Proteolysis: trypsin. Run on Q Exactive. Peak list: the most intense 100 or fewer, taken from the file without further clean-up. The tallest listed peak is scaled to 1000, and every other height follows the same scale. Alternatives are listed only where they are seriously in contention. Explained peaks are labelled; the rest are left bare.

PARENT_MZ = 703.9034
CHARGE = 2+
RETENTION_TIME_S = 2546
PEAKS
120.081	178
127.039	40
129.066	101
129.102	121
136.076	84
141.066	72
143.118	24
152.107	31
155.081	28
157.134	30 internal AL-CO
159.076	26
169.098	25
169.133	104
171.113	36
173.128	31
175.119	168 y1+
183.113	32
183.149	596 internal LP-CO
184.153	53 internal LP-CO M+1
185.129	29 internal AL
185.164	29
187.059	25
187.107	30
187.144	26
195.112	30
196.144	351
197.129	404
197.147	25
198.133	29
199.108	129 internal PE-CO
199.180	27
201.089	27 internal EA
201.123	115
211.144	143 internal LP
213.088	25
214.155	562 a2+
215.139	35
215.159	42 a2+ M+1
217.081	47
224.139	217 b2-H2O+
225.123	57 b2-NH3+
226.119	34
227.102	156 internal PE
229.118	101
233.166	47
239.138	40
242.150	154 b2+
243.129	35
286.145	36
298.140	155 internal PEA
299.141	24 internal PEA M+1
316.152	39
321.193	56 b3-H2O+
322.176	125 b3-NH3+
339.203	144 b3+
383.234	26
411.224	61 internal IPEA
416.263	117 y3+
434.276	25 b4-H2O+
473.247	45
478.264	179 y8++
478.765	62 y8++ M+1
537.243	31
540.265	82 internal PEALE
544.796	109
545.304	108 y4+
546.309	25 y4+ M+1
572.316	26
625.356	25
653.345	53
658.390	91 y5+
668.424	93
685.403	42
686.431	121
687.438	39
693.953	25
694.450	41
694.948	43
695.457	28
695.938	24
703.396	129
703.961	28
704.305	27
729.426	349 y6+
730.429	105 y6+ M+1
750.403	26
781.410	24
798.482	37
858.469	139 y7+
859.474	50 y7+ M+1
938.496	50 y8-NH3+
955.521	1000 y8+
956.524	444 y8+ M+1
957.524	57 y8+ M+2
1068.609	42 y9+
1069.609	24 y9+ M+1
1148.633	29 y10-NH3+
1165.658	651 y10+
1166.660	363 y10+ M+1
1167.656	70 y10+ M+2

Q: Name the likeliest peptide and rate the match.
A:
- QLPIPEALELQR (prob. 99%)

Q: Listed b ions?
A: b2 and b3.

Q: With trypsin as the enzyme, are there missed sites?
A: None.

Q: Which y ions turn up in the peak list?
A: y1, y3, y4, y5, y6, y7, y8, y9 and y10.

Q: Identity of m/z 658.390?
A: Peak at m/z 658.390, assigned y5+: the last 5 residues (LELQR), charge 1+.